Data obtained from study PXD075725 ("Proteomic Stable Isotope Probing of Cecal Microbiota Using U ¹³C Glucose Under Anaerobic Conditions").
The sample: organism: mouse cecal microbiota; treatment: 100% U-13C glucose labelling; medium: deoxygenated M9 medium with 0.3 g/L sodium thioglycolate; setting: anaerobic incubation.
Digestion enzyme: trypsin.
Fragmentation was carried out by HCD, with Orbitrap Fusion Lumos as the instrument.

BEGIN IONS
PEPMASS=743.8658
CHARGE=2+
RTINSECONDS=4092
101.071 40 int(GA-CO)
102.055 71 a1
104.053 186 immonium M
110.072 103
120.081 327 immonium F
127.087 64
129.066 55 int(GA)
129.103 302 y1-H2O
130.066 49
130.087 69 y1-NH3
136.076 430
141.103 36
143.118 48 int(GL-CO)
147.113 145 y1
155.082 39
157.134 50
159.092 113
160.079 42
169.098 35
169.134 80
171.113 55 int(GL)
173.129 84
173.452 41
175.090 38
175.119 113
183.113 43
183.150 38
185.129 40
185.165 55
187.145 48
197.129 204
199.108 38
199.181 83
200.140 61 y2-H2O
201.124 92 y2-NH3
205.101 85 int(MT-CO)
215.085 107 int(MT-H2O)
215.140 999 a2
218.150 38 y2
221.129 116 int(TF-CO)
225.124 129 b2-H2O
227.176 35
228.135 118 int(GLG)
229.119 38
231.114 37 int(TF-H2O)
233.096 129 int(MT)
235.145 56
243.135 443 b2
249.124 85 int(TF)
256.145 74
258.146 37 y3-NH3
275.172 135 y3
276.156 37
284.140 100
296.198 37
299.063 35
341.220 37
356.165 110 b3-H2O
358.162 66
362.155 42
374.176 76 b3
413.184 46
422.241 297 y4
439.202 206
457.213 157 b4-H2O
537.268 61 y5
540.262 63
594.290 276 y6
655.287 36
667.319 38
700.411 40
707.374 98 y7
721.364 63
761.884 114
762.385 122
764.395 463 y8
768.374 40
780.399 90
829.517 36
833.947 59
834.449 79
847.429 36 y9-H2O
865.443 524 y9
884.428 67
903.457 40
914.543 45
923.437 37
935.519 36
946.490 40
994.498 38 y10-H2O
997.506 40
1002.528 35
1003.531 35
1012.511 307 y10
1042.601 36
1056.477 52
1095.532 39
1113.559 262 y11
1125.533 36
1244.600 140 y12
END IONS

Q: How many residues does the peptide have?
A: Its length is 14 residues.

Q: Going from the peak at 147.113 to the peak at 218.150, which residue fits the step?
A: Spacing 71.037 -> alanine (A), residue mass 71.037.

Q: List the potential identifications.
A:
- EIMTFTGLGDFGAK (prob. 99%)

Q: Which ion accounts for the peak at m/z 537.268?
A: The ion y5 gives the peak at m/z 537.268; it corresponds to the last 5 residues (DFGAK), charge 1+.

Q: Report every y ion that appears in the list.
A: y1, y2, y3, y4, y5, y6, y7, y8, y9, y10, y11 and y12.

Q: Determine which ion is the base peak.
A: Identity of m/z 215.140: a2 - the first 2 residues (EI), charge 1+, minus CO.

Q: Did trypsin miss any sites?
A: No missed cleavages.